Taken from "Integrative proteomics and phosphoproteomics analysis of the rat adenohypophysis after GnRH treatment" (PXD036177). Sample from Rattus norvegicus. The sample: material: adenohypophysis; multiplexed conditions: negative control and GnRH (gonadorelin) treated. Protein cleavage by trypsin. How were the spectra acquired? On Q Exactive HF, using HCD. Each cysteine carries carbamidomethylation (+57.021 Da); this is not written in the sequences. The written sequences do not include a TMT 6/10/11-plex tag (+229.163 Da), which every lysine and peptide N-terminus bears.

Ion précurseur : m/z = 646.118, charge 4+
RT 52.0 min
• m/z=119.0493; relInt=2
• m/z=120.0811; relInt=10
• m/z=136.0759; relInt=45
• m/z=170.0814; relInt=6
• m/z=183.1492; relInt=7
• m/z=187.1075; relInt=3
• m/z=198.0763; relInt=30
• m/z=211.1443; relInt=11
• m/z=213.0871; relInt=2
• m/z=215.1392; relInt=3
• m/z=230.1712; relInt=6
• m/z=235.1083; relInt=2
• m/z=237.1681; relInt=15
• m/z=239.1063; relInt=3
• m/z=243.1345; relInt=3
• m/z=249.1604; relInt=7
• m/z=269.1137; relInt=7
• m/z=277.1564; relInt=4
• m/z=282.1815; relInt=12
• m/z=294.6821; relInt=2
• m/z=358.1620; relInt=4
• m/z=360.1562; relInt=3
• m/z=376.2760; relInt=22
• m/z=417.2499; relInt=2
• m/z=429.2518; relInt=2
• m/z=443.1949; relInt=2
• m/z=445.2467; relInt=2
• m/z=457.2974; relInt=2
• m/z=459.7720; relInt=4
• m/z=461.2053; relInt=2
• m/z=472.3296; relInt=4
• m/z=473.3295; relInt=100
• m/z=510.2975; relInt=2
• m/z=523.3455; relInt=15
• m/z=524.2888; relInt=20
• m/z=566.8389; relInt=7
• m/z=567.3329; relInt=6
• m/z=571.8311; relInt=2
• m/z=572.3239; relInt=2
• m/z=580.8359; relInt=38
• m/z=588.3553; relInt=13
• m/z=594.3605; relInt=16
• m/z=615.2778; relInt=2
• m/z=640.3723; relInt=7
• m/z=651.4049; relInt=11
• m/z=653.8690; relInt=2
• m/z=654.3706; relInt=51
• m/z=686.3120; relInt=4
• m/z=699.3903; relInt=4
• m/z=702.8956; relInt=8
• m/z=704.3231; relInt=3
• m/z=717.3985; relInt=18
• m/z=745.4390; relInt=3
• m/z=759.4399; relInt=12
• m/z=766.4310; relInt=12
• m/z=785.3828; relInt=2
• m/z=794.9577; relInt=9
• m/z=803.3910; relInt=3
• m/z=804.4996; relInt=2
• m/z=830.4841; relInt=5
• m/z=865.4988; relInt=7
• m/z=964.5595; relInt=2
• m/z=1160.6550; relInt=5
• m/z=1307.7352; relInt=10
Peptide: NLHPLNELFPLAYIEDPK [99%]
Mods: only the fixed ones | Formula: C116[13C]8H191N25[15N]2O32 | Intensity explained: 76% | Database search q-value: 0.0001 | Order not fixed by the main ion series: N1-L2, P4-L5
Interpreted peaks:
473.3295	y2
654.3706	b9^2
136.0759	immonium Y
580.8359	b8^2
376.2760	y1
524.2888	b7^2
717.3985	y4
594.3605	b3
237.1681	y2^2
588.3553	y3
282.1815	int. PLA
759.4399	b11^2
211.1443	int. PL
120.0811	immonium F
1307.7352	b9
794.9577	b12^2
702.8956	b10^2
183.1492	int. PL-CO
249.1604	int. YI-CO
230.1712	intact tag
1160.6550	b8
830.4841	y5
459.7720	b6^2
277.1564	int. YI
699.3903	y4-H2O
358.1620	int. IED
243.1345	int. EL
215.1392	int. EL-CO
445.2467	int. PLAY
213.0871	int. DP
571.8311	b8-H2O^2
235.1083	int. AY
457.2974	b2
429.2518	int. FPLA
804.4996	b5
294.6821	y3^2
572.3239	b8-NH3^2